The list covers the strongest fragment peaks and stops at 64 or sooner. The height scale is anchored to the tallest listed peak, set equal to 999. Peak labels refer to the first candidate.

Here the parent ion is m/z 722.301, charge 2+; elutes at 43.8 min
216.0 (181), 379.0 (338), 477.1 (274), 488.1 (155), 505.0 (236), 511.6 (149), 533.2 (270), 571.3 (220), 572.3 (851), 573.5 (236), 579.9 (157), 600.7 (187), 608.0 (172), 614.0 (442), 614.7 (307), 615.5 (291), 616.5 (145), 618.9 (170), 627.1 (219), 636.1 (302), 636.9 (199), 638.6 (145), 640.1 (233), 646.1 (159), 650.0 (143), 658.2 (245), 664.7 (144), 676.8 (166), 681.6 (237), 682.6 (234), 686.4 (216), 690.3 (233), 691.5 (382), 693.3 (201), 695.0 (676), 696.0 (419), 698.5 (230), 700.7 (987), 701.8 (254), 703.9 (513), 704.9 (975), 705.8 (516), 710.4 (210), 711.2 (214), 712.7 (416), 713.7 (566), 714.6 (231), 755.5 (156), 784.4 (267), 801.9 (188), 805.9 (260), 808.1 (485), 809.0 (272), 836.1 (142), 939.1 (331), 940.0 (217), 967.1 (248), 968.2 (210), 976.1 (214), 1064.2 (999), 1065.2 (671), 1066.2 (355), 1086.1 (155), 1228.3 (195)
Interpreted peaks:
477.1,a(5)
488.1,b(5)-NH3
505.0,b(5)
579.9,y(4)
636.1,b(6)
658.2,y(10)^2
695.0,y(5)
808.1,y(6)
809.0,y(6) M+1
939.1,y(7)
940.0,y(7) M+1
976.1,b(9)-NH3
1086.1,y(8)
Sequence: GANDFMLDEM(ox)ER
Probability correct: 95%
Chemical formula: C58H90N16O23S2; Matched intensity: 19%; Cleavages seen: 6 of 11; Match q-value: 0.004

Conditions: Proteins were cut into peptides with trypsin. Precursors were fragmented using CID. Expect fragment mass errors of up to 0.5 m/z.